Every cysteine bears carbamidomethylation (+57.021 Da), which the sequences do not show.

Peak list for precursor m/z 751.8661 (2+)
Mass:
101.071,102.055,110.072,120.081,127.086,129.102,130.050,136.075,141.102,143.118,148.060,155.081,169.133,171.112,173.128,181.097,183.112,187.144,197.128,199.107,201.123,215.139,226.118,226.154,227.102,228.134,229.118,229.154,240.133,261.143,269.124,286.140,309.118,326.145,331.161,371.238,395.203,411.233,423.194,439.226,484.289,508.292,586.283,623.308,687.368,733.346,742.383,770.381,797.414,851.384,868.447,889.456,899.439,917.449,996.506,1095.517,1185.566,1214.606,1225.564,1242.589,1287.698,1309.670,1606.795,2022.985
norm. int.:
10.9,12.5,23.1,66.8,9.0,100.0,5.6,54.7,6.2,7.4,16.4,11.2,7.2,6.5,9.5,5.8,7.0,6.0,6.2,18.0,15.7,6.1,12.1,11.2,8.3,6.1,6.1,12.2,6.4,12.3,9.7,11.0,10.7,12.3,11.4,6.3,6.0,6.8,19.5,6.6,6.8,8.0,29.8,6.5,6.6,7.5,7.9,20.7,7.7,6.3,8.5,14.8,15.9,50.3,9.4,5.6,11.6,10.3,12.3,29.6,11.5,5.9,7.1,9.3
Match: TVGHLDFFPNGGIE [0.99]
Monoisotopic mass: 1501.7201 Da; Observed mass: 1501.718 Da; Residues whose order the peaks leave open: T1-V2, G3-H4, P9-G11
Fragment assignments: {"102.055": "immonium E", "110.072": "immonium H", "120.081": "immonium F", "130.050": "y1-H2O", "143.118": "internal GI-CO", "148.060": "y1", "171.112": "internal GI", "173.128": "a2", "183.112": "b2-H2O", "201.123": "b2", "228.134": "internal GGI", "229.118": "internal LD", "240.133": "b3-H2O", "261.143": "y2", "269.124": "internal PNG", "326.145": "internal PNGG", "395.203": "b4", "439.226": "internal PNGGI", "508.292": "b5", "586.283": "y6", "623.308": "b6", "733.346": "y7", "742.383": "a7", "770.381": "b7", "889.456": "a8", "899.439": "b8-H2O", "917.449": "b8", "1185.566": "b11", "1225.564": "b12-NH3", "1242.589": "b12"}
Looks chimeric with: VRLDPTDAQFVDAIHTDAGPI (3+), giving y2 229.154, b4 484.289, b7 797.414, b8 868.447, b9 996.506, b19 2022.985

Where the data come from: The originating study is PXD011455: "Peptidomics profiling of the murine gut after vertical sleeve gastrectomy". Taxon: Mus musculus. The sample: extract: 80% acetonitrile supernatant, HLB solid phase extraction, reduced and alkylated peptides. Note that the peptides were measured with no protease digestion. The instrument in this experiment was Q Exactive.